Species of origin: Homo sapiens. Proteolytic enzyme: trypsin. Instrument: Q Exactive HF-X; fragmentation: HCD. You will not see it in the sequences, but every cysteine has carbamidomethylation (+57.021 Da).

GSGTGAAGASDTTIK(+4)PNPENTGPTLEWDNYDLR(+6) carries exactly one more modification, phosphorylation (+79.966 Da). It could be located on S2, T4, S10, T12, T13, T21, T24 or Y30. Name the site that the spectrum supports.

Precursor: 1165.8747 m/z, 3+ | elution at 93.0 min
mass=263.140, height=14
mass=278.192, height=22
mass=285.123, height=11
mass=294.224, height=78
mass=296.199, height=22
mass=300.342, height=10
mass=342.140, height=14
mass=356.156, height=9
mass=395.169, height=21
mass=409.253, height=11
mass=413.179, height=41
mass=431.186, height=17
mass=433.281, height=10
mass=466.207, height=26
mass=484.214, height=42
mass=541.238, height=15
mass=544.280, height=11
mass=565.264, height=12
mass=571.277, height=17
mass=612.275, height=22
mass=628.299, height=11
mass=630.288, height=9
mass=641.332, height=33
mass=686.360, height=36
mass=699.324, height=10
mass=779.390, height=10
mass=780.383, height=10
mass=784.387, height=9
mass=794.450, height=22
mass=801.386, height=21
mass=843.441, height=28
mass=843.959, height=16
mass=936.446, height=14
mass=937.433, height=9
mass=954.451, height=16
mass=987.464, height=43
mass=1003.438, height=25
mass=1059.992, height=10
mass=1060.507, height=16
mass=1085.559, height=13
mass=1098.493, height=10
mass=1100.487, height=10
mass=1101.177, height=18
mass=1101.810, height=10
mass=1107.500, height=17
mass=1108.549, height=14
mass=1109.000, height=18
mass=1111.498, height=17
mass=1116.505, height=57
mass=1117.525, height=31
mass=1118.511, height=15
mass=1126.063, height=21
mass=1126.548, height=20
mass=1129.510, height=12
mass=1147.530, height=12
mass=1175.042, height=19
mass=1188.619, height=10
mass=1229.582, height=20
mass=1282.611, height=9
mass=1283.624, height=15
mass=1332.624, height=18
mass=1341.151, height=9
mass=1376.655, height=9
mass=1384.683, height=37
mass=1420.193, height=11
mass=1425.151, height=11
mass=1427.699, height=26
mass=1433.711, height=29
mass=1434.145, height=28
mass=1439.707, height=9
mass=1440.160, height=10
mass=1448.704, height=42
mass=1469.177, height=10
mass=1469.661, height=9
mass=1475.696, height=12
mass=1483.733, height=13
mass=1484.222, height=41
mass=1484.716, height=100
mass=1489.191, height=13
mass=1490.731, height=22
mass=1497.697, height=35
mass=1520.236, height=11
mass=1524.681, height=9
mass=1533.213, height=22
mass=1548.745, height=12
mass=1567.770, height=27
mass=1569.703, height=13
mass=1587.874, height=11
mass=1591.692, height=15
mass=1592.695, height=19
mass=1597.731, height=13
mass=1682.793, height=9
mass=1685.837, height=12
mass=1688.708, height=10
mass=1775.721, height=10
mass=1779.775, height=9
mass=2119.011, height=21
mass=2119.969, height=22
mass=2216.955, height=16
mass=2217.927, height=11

The modification is on T21: GSGTGAAGASDTTIK(+4)PNPENT(ph)GPTLEWDNYDLR(+6). The observation of y11 at 1427.699 and y12 at 1484.716 is consistent with T21 and inconsistent with T24. With the modification on T21 there is a fit to y16^2+ at 1003.438, y19^2+ at 1175.042 and b17 at 1490.731; with it on T13 there is not. Localization to T21 is in line with y16^2+ at 1003.438, y19^2+ at 1175.042 and b17 at 1490.731; localization to T12 is not.

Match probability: 99%
Fragment matches:
ion	m/z
y2	294.224
y3	409.253
y5	686.360
y6	801.386
y7	987.464
y8	1116.505
y9	1229.582
y11	1427.699
y12	1484.716
y14	1779.775
y16^2+	1003.438
y18	2216.955
y18^2+	1109.000
y19^2+	1175.042
y22^2+	1332.624
y25^2+	1469.177
y26^2+	1497.697
y27^2+	1533.213
b6	431.186
b9	630.288
b14	1147.530
b17	1490.731
y8-18	1098.493
y13-98	1567.770
y13-98^2+	784.387
y16-98^2+	954.451
y18-98	2119.011
y18-98^2+	1059.992
y18-17^2+	1100.487
y19-98^2+	1126.063
y22-98^2+	1283.624
y23-98^2+	1341.151
y24-98^2+	1384.683
y24-17^2+	1425.151
y25-98^2+	1420.193
y26-98^2+	1448.704
y26-17^2+	1489.191
y27-98^2+	1484.222
y27-17^2+	1524.681
b4-18	285.123
b5-18	342.140
b6-18	413.179
b7-18	484.214
b8-18	541.238
b9-18	612.275
b14-18	1129.510
b31-18^2+	1592.695